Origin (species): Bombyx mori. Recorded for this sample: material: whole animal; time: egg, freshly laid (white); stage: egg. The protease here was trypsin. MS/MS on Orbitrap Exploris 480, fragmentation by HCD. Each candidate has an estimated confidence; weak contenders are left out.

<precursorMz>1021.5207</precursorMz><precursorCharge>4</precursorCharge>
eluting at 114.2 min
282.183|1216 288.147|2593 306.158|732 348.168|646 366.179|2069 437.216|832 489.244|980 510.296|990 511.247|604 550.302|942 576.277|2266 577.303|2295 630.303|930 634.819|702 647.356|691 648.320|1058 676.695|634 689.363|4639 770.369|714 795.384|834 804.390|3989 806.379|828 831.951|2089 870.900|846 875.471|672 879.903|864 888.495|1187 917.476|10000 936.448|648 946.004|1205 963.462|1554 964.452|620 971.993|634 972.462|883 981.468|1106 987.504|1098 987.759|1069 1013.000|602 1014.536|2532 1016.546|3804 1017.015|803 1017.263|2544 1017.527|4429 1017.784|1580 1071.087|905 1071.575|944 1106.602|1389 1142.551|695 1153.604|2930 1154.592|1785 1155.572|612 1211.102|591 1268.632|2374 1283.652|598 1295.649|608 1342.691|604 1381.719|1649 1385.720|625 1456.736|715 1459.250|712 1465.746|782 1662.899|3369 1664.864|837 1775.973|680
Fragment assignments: 489.244 [y4] | 576.277 [y5 +S] | 689.363 [y6 +I] | 804.390 [y7 +D] | 917.476 [y8 +L] | 1016.546 [y9 +V] | 1153.604 [y10 +H] | 577.303 [y10(2+)] | 1268.632 [y11 +D] | 634.819 [y11(2+)] | 1381.719 [y12 +I] | 1662.899 [y15 +PAI] | 831.951 [y15(2+)] | 1775.973 [y16 +L] | 888.495 [y16(2+)] | 946.004 [y17(2+) +D] | 1014.536 [y18(2+) +H] | 676.695 [y18(3+)] | 1071.087 [y19(2+) +L] | 1106.602 [y20(2+) +A] | 1385.720 [y25(2+)] | 1459.250 [y26(2+) +F] | 1283.652 [y33(3+)] | 306.158 [b3 +HPA] | 648.320 [b6 +LND] | 795.384 [b7 +F] | 981.468 [b8 +W] | 879.903 [b14(2+)] | 936.448 [b15(2+) +I] | 1211.102 [b20(2+)] | 1465.746 [b25(2+)] | 288.147 [b3-18] | 630.303 [b6-18] | 963.462 [b8-18] | 1295.649 [b10-18] | 806.379 [b13-18(2+)] | 870.900 [b14-18(2+)] | 1456.736 [b25-18(2+)] | 1017.015 [p-18(4+)] | 1017.263 [p-17(4+)] | 282.183 [int(PAL)] | 366.179 [int(LHD)] | 437.216 [int(ALHD)] | 510.296 [int(PAIID)] | 647.356 [int(PAIIDH)]
Interpretation: HPALNDFWK[Carbamidomethyl]FSNDEIALHDLPAIIDHVLDISGQER
Chance of being right: 90%
Elemental formula: C184H276N50O56
Precursor error: +6.1 ppm
Share of listed intensity explained: 79%
Bonds covered: 23 of 34
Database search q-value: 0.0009
Source protein: Egg-specific protein (693022, Q17219)
Protein positions: 287-321
Species: Bombyx mori
Order not fixed by the main ion series: H1-P2, L4-D6, S11-E14, P21-I23, G32-R35